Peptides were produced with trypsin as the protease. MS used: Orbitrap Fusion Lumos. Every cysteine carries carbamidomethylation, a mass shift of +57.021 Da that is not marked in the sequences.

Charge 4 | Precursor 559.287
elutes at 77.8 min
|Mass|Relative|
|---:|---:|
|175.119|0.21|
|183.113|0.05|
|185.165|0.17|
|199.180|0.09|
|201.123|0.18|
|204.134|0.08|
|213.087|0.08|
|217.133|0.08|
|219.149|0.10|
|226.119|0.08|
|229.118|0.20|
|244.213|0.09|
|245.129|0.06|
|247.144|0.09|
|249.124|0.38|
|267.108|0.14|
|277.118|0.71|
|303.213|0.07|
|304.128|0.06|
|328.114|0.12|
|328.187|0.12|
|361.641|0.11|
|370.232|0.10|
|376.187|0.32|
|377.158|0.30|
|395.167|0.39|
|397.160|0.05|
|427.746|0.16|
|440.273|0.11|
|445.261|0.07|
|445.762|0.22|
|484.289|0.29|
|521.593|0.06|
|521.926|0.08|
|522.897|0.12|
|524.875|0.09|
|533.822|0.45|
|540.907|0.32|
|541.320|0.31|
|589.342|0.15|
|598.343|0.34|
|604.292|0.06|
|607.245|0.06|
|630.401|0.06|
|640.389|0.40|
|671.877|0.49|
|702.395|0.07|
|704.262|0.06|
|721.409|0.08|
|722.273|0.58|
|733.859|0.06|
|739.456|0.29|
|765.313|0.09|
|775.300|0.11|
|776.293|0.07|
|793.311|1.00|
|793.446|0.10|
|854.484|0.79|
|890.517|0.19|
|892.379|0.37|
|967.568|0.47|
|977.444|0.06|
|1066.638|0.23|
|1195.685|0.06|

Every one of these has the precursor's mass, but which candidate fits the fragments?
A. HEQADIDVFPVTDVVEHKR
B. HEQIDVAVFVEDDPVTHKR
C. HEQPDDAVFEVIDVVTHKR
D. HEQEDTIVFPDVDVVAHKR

Candidate C. Number of matched b and y ions: 5 for A, 7 for B, 26 for C and 6 for D.

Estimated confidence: 99%
Peak identities: 175.119 [y1], 183.113 [int. VT-H2O], 201.123 [int. VT], 213.087 [int. PD], 219.149 [int. VF-CO], 226.119 [int. QP], 229.118 [int. EV], 247.144 [int. VF], 249.124 [int. FE-CO], 267.108 [b2], 277.118 [int. FE], 303.213 [y2], 304.128 [b5++], 328.114 [int. PDD], 328.187 [int. VID], 361.641 [b6++], 370.232 [y6++], 376.187 [int. VFE], 377.158 [b3-H2O], 395.167 [b3], 397.160 [b7++], 427.746 [y7++], 440.273 [y3], 484.289 [y8++], 533.822 [y9++], 541.320 [y4], 589.342 [y10-H2O++], 598.343 [y10++], 607.245 [b5], 640.389 [y5], 671.877 [y11++], 704.262 [b6-H2O], 721.409 [y12++], 722.273 [b6], 739.456 [y6], 765.313 [a7], 775.300 [b7-H2O], 793.311 [b7], 854.484 [y7], 892.379 [b8], 967.568 [y8], 1066.638 [y9], 1195.685 [y10]